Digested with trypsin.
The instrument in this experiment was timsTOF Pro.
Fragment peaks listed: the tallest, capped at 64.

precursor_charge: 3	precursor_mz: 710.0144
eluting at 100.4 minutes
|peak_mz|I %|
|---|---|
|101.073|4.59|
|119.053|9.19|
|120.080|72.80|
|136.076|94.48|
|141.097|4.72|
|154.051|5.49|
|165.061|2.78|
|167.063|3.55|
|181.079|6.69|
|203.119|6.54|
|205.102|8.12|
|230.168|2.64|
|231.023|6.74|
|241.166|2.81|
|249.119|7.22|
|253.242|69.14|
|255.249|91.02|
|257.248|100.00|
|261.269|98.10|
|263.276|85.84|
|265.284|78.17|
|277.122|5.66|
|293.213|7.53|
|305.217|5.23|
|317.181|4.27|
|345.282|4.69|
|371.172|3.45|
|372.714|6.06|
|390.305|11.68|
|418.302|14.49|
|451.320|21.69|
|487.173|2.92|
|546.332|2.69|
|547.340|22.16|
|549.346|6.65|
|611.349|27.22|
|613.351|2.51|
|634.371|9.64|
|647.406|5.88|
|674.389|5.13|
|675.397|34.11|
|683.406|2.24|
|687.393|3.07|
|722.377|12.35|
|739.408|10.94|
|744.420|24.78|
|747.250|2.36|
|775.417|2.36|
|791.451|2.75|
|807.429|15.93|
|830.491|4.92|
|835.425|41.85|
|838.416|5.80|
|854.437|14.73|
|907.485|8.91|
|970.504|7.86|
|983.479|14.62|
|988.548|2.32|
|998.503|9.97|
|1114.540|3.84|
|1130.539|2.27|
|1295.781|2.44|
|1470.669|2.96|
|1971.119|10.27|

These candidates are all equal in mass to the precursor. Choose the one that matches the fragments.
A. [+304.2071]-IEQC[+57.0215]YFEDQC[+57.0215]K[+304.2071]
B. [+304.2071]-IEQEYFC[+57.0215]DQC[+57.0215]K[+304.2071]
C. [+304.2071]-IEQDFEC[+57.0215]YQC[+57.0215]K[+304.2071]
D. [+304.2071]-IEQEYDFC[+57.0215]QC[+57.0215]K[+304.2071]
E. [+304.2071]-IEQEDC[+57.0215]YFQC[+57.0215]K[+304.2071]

The peptide is [+304.2071]-IEQC[+57.0215]YFEDQC[+57.0215]K[+304.2071] (A).

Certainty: 99%
Annotated peaks:
imm F 120.080
imm Y 136.076
a1 390.305
b1 418.302
y1 451.320
b2 547.340
y2 611.349
a3 647.406
b3 675.397
y3-17 722.377
y3 739.408
a4 807.429
b4 835.425
y4 854.437
y5 983.479
b5 998.503
y6 1130.539